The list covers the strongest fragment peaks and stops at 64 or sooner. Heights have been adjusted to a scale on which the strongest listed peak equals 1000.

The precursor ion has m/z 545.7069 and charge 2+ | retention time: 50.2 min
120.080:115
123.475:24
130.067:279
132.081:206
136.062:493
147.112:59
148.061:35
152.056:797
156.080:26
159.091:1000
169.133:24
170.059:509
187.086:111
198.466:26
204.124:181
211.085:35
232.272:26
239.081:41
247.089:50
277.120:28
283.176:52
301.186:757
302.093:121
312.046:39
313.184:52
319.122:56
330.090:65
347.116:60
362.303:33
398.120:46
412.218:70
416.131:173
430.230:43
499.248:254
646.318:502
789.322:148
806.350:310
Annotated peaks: 147.112 is y1, 301.186 is y3, 430.230 is y4, 347.116 is b2, 283.176 is y3-18, 412.218 is y4-18, 499.248 is y5-98, 646.318 is y6-98, 806.350 is y7-98, 319.122 is a2, 120.080 is imm. F, 159.091 is imm. W
Rank 1: WC(+57.02)FS(+79.97)EPGK [0.99]
Modifications: carbamidomethylation on C2 and phosphorylation on S4 | Formula: C46H64N11O16PS | Precursor mass error: +0.1 ppm | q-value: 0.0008 | Protein match: Protein Shroom1 (SHROOM1, Q2M3G4) | Position in protein: 221-228 | Protein's organism: Homo sapiens | Measured neutral mass: 1089.399 Da

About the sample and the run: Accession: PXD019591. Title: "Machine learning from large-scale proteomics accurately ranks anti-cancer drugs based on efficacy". The biological source of the sample is Homo sapiens. Protease used: trypsin. Recorded on Q Exactive Plus.